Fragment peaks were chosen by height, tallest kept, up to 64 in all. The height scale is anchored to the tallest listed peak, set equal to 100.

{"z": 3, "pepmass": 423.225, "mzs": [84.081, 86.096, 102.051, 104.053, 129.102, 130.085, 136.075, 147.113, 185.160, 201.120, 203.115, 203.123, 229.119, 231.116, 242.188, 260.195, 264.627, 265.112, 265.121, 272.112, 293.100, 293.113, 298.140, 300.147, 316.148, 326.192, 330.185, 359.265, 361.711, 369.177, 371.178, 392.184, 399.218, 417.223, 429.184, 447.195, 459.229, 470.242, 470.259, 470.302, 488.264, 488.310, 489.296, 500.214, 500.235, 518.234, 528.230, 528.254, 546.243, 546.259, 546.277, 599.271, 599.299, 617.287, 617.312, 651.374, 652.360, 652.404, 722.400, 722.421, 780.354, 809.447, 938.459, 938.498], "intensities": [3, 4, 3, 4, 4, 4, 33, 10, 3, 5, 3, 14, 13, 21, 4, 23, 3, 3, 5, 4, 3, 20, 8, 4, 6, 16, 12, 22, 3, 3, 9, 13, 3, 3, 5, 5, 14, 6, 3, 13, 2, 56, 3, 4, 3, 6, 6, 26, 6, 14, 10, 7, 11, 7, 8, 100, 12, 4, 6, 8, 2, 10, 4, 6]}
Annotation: 84.081 -> immonium K-NH3 | 86.096 -> immonium L/I | 104.053 -> immonium M | 129.102 -> y(1)-H2O | 130.085 -> y(1)-NH3 | 136.075 -> immonium Y | 147.113 -> y(1) | 203.123 -> a(2) | 229.119 -> internal-VE | 231.116 -> b(2) | 242.188 -> y(2)-H2O | 260.195 -> y(2) | 265.121 -> internal-YE-CO | 293.113 -> internal-YE | 326.192 -> y(5)++ | 330.185 -> b(3) | 359.265 -> y(3) | 361.711 -> y(6)++ | 392.184 -> internal-YEV | 417.223 -> parent-H2O+++ | 459.229 -> b(4) | 470.302 -> y(4)-H2O | 488.310 -> y(4) | 528.254 -> b(5)-H2O | 546.259 -> b(5) | 617.287 -> b(6) | 651.374 -> y(5) | 722.400 -> y(6) | 780.354 -> b(7) | 809.447 -> y(7) | 938.498 -> y(8)
Candidate: MVVESAYEVIK 0.99
Explained intensity: 74% | Cleavages seen: 9 of 10 | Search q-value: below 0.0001 | Species: Homo sapiens | Observed mass: 1266.653 Da

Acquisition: The sample was prepared from Homo sapiens. The sample: material: induced pluripotent stem cells; strain: 32R1-P32. Protein digestion was performed with trypsin. Instrument | TripleTOF 5600.